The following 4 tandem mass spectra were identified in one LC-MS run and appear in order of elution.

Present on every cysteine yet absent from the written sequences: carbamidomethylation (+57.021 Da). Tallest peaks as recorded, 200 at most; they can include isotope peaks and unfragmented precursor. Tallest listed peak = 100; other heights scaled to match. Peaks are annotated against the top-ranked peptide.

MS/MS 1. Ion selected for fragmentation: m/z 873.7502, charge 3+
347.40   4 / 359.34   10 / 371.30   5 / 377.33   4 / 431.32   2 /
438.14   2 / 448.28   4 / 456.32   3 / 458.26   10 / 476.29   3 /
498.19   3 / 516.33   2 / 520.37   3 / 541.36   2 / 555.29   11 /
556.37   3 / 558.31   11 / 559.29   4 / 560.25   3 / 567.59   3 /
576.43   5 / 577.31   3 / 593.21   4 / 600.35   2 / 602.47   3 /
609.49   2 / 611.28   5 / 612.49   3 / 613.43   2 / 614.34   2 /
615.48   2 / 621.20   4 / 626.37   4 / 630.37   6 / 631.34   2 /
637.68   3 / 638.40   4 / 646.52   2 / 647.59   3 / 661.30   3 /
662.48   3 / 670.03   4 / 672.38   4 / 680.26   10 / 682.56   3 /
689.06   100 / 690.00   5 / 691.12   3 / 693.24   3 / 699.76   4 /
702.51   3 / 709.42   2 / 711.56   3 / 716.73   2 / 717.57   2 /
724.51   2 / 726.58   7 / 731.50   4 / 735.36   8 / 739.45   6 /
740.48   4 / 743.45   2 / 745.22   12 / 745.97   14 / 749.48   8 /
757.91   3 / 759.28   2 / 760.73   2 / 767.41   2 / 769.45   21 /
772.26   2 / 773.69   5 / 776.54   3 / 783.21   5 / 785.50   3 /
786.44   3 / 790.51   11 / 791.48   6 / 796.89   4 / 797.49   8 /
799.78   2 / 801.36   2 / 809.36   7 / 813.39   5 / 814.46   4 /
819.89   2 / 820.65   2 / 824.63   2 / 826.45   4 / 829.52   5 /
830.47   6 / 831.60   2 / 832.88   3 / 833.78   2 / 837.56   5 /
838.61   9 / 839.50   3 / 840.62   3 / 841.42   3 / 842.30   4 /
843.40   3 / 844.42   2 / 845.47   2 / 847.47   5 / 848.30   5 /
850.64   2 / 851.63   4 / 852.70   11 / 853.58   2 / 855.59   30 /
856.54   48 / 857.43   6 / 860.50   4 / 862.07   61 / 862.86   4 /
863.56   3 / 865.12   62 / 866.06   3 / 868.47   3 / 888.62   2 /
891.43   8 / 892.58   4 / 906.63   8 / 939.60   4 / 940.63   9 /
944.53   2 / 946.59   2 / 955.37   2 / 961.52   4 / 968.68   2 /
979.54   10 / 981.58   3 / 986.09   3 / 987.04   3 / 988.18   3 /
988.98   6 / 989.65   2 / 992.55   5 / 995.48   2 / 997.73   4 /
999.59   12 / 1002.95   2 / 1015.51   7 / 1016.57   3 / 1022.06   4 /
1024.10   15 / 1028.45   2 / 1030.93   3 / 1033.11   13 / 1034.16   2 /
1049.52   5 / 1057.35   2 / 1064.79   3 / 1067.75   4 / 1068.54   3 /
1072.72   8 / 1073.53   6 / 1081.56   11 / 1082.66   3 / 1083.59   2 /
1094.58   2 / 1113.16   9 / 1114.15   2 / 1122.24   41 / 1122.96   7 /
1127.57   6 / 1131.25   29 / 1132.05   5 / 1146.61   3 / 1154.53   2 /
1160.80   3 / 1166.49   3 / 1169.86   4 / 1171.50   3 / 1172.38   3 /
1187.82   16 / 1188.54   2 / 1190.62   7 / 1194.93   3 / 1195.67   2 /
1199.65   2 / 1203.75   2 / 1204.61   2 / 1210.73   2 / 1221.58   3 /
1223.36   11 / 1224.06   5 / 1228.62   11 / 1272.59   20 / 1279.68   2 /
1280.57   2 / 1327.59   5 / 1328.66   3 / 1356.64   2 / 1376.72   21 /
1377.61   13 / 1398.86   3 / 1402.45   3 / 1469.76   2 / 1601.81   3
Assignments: y3 (359.34) | b4 (456.32) | y4 (458.26) | b5 (555.29) | b5 isotope (556.37) | b6 (626.37) | y6 (630.37) | y6 isotope (631.34) | y7 (790.51) | y7 isotope (791.48) | b17^2+ (865.12) | y8 (891.43) | y8 isotope (892.58) | b18-H2O^2+ (906.63) | y18^2+ (940.63) | y9 (992.55) | y20-H2O^2+ (1024.10) | y20^2+ (1033.11) | y10 (1049.52) | b21^2+ (1081.56) | b22-H2O^2+ (1122.24) | b22^2+ or y22-H2O^2+ (1131.25) | b23^2+ (1187.82) | y12 (1221.58) | b24^2+ (1223.36) | b12 (1327.59) | b12 isotope (1328.66)
Peptide call: LVQDVANNTNEEAGDGTTCATVLAR [fairly high, 90%]
Explained intensity: 25%
Bonds covered: 15 of 24
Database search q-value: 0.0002
Observed mass: 2618.229 Da
Stretches of unproven order: L1-D4, N8-E12, G14-D15, A20-T21

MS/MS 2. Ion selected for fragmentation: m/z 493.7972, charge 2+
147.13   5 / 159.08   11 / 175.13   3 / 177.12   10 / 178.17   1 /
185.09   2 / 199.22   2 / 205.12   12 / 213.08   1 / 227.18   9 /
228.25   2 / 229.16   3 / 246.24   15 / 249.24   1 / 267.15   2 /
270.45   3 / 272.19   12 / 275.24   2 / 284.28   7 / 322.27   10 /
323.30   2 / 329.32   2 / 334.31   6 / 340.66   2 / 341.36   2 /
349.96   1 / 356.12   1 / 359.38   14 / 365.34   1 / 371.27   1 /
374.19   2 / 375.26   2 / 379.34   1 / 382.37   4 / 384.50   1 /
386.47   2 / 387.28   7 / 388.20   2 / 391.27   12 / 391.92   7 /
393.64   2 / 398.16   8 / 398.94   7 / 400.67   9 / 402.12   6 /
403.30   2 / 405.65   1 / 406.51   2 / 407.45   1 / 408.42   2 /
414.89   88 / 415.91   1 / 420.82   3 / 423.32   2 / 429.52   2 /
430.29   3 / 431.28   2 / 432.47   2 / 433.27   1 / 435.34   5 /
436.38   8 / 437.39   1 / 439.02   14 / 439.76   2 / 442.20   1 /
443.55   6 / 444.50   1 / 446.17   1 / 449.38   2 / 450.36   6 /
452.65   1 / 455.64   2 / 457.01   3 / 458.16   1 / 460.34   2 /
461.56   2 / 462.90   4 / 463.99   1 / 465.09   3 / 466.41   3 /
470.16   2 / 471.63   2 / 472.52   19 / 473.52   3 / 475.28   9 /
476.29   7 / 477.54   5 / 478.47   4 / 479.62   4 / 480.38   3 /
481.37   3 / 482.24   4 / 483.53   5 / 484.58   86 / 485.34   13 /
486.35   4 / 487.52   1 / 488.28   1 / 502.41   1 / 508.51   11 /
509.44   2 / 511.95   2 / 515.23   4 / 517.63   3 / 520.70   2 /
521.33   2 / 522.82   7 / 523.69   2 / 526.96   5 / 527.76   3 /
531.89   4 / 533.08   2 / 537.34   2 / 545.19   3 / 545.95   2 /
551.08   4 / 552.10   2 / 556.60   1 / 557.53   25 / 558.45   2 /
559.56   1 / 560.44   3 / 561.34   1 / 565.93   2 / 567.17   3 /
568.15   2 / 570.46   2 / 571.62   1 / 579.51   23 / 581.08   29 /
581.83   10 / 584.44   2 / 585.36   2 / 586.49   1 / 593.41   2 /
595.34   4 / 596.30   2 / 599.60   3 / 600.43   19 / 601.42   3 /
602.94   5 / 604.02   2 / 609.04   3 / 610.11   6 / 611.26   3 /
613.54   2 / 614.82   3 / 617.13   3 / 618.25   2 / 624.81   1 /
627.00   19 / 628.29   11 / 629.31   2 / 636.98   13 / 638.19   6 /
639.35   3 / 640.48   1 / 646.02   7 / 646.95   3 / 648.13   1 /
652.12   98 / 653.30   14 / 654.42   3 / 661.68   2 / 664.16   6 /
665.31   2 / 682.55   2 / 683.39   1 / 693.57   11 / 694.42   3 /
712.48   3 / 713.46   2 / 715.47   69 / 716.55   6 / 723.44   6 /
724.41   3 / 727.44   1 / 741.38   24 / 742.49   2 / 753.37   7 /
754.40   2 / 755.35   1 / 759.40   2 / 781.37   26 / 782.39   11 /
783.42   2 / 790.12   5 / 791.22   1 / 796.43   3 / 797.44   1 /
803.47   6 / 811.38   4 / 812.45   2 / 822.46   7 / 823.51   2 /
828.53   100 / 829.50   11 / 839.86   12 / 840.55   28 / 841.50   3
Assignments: y1 (147.13) | b2 (159.08) | y2 (246.24) | b3 (272.19) | y3 (359.38) | b4 (387.28) | b4 isotope (388.20) | y7^2+ (414.89) | y4 (472.52) | y4 isotope (473.52) | precursor-H2O^2+ (484.58) | b5 (515.23) | y5 (600.43) | y5 isotope (601.42) | b6 (628.29) | b6 isotope (629.31) | y6 (715.47) | y6 isotope (716.55) | b7-H2O (723.44) | b7 (741.38) | b7 isotope (742.49) | b8-H2O (822.46) | y7 (828.53) | y7 isotope (829.50) | b8 (840.55) | b8 isotope (841.50)
Peptide call: SALDQIIVK [high, 99%]
Explained intensity: 41%
Bonds covered: 7 of 8
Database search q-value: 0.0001
Observed mass: 985.580 Da
Stretches of unproven order: S1-A2

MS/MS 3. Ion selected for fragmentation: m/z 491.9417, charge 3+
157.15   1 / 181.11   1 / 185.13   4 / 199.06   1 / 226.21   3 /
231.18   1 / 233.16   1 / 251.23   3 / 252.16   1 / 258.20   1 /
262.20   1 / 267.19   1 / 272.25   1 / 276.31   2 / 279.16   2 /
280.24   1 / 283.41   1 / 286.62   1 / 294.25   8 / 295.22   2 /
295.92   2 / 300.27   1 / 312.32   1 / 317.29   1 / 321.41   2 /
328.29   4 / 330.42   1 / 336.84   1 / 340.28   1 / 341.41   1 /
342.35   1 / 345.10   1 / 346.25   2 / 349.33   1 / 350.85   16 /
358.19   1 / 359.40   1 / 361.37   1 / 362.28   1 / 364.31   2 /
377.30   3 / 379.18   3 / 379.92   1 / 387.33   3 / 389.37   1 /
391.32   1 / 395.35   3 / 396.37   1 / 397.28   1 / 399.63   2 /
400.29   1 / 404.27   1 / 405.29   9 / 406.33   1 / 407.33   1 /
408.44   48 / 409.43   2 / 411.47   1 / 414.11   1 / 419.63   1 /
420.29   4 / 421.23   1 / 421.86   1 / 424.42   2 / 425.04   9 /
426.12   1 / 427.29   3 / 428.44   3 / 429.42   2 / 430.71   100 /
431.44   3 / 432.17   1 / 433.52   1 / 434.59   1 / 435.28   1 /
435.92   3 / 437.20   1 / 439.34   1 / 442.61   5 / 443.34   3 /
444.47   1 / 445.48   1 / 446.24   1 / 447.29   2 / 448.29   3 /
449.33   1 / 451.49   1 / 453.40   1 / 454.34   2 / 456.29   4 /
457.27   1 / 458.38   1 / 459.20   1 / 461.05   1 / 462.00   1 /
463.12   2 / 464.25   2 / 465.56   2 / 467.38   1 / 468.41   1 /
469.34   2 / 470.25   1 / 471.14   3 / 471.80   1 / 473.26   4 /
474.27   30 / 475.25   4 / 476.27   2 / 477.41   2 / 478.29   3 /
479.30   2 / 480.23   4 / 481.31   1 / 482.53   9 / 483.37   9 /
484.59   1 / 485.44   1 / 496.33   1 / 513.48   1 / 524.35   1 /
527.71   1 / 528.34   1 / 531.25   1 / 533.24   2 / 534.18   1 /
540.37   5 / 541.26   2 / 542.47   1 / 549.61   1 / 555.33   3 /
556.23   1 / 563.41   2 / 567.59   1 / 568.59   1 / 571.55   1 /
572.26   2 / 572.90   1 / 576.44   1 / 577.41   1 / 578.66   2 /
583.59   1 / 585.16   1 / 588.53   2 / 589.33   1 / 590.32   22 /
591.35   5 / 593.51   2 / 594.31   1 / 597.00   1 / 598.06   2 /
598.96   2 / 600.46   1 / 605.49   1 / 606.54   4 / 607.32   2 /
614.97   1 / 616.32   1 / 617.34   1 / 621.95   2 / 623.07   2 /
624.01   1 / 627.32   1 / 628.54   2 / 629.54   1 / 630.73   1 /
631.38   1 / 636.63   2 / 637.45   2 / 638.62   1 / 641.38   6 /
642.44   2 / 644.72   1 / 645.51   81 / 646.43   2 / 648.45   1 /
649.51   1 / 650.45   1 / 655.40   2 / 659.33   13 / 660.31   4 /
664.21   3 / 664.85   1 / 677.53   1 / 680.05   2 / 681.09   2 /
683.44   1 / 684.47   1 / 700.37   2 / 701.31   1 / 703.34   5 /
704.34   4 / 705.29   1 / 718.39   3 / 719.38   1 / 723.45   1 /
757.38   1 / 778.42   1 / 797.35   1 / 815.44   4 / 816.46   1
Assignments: b2 (185.13) | y7-H2O^2+ (350.85) | b4-H2O (377.30) | b4 (395.35) | b4 isotope (396.37) | y8^2+ (408.44) | y4 (420.29) | y4 isotope (421.23) | y5 (533.24) | y5 isotope (534.18) | y10^2+ (540.37) | y6 (590.32) | y6 isotope (591.35) | b6-H2O (641.38) | b6-H2O isotope (642.44) | y12^2+ (645.51) | b6 (659.33) | b6 isotope (660.31) | y7 (718.39) | y7 isotope (719.38) | y8 (815.44) | y8 isotope (816.46)
Peptide call: LAPITYPQGLAMAK [high, 99%]
Explained intensity: 35%
Bonds covered: 7 of 13
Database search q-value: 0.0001
Observed mass: 1472.803 Da
Stretches of unproven order: L1-A2, P3-I4, T5-Y6, A11-K14

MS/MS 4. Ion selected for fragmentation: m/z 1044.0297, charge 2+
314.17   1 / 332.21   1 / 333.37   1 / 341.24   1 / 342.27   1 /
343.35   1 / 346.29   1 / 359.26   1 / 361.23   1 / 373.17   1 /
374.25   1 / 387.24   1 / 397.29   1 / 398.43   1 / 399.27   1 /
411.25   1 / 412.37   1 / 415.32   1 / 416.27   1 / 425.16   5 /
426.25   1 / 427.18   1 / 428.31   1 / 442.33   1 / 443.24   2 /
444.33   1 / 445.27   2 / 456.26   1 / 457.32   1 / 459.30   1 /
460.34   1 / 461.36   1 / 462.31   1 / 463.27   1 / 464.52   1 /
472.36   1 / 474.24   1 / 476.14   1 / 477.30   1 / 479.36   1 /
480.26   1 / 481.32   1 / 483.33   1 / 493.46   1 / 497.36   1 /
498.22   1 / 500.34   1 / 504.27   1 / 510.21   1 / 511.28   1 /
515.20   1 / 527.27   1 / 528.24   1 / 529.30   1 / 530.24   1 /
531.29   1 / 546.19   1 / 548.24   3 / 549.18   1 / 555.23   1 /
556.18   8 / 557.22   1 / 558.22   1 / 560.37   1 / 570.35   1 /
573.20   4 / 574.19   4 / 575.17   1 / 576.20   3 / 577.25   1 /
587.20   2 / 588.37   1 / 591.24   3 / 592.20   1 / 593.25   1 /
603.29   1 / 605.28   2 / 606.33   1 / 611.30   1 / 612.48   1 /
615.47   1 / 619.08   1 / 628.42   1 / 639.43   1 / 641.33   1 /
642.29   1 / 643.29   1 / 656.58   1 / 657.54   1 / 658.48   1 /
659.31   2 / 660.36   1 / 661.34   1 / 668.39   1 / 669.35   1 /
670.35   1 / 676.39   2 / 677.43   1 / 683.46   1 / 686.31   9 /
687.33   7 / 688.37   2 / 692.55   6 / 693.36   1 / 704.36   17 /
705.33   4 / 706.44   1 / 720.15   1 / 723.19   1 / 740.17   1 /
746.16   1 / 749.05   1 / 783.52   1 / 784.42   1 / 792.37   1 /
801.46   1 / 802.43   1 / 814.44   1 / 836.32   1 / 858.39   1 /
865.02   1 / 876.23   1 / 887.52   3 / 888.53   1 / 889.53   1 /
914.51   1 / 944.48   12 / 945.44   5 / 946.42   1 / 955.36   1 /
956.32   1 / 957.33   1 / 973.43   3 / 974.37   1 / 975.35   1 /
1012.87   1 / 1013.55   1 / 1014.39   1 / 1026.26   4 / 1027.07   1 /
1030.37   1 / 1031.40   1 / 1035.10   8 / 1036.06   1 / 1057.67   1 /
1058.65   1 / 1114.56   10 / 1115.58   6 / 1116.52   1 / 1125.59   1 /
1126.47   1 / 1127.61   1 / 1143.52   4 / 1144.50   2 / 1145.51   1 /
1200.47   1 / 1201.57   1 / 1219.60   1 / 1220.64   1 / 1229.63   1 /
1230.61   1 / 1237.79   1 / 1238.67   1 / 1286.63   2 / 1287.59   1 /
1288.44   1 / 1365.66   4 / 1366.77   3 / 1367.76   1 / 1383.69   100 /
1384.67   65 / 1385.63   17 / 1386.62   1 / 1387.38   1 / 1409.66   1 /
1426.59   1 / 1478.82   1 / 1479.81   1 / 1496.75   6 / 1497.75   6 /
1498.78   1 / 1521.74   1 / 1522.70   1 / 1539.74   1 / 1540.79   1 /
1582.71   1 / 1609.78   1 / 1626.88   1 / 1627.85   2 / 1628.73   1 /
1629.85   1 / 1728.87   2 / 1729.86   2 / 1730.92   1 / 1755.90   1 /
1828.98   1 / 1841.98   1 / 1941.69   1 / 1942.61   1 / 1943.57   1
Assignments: y5 (548.24) | y5 isotope (549.18) | b5-H2O (573.20) | b5-NH3 (574.19) | b5-NH3 isotope (575.17) | b5 (591.24) | b5 isotope (592.20) | a6 (676.39) | b6-H2O (686.31) | y14^2+ (692.55) | b6 (704.36) | b6 isotope (705.33) | y8 (887.52) | y8 isotope (888.53) | y9 (944.48) | b9 (973.43) | b9 isotope (974.37) | precursor-H2O^2+ (1035.10) | y11 (1114.56) | b11 (1143.52) | b11 isotope (1144.50) | y13 (1286.63) | y13 isotope (1287.59) | y14-H2O (1365.66) | y14-H2O isotope (1366.77) | y14 (1383.69) | y14 isotope (1384.67) | y15 (1496.75) | y15 isotope (1497.75) | y17 (1728.87) | y17 isotope (1729.86)
Peptide call: QMVTMIPGDGIGPEISQSVK [fairly high, 90%]
Explained intensity: 66%
Bonds covered: 8 of 19
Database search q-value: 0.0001
Observed mass: 2086.045 Da
Stretches of unproven order: Q1-V3, T4-M5, G8-D9, G10-I11, P13-I15, S16-K20

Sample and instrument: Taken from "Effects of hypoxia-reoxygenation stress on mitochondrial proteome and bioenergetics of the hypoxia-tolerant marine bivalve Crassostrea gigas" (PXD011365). Sample origin: Magallana gigas. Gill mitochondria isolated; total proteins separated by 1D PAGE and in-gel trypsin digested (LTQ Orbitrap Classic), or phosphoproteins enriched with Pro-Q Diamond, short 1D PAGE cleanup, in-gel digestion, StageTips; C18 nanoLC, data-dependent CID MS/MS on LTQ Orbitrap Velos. Sample details: material: gill mitochondria; extract: phosphoprotein-enriched mitochondrial proteins. Digestion was done with trypsin. The spectra were recorded with CID fragmentation. Expect fragment mass errors of up to 0.5 m/z.